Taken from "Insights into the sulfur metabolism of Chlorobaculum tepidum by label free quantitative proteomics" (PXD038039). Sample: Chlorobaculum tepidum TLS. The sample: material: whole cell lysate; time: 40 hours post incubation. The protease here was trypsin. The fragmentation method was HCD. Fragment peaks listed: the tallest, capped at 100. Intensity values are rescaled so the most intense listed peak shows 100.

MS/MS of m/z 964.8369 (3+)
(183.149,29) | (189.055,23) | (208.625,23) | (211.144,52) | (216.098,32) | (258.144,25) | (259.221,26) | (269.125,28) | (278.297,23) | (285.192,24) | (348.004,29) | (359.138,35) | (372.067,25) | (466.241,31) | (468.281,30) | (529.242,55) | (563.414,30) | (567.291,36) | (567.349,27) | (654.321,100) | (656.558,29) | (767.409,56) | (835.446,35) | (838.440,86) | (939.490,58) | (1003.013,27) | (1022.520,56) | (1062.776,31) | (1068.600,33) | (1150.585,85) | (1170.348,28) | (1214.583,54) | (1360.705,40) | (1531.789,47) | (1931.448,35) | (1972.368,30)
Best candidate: ASGMTVAPLVSGLINGPLGAM[Oxidation]TALSTGFSR
Confidence: 90%
Molecular formula: C125H210N34O40S2; Explained intensity: 55%; Backbone bonds with an ion: 8 of 29; Protein match: Uncharacterized protein (CT0828, Q8KE62); Taxon: Chlorobaculum tepidum; Precursor neutral mass: 2891.489 Da; Residues whose order the peaks leave open: A1-G3, M4-L18, G19-M21, G27-R30
Assignments: b3 (216.098) | internal SGL (258.144) | internal NGP (269.125) | y4 (466.241) | b6-H2O (529.242) | y5 (567.291) | internal PLVSGL (567.349) | y6 (654.321) | y7 (767.409) | y8 (838.440) | y9 (939.490) | y10-CH4SO (1022.520) | y12-CH4SO (1150.585) | y12 (1214.583) | y16-CH4SO (1531.789)